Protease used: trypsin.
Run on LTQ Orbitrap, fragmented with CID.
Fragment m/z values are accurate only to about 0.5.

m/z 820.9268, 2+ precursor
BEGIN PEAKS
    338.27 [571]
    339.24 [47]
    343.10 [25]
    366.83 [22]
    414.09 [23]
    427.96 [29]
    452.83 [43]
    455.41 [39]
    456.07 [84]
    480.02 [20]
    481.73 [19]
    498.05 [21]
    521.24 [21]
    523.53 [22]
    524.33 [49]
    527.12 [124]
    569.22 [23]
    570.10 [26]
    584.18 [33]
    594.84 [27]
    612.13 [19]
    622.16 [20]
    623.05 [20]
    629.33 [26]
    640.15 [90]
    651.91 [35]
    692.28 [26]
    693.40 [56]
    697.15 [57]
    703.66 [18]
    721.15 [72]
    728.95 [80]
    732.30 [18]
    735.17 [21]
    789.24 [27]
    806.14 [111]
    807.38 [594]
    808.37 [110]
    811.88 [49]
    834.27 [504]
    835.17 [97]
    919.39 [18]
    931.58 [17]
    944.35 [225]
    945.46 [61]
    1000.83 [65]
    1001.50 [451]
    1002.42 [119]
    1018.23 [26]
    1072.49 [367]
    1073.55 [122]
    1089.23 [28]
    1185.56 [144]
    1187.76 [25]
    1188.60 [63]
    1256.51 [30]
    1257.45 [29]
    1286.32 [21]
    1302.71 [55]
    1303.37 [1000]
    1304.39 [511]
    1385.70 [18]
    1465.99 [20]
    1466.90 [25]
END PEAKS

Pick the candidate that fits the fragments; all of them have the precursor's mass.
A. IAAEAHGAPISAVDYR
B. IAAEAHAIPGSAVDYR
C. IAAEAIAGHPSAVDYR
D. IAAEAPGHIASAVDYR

The answer is C. A count of matched b and y ions gives 19 for A, 18 for B, 25 for C and 17 for D.

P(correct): 0.99
Peak annotations: b_14 (1303.37) | y_7 (807.38) | y_2 (338.27) | b_14+i (1304.39) | b_9 (834.27) | y_9 (1001.50) | y_10 (1072.49) | y_8 (944.35) | y_11 (1185.56) | y_10+i (1073.55) | y_9+i (1002.42) | y_7+i (808.37) | b_9+i (835.17) | b_7 (640.15) | b_5 (456.07) | y_14(2+) (728.95) | b_13 (1188.60) | y_8+i (945.46) | b_8 (697.15) | parent-H2O(2+) (811.88) | y_12 (1256.51) | y_12+i (1257.45) | y_7-H2O (789.24) | y_6-H2O (692.28) | b_6 (569.22) | b_10 (931.58)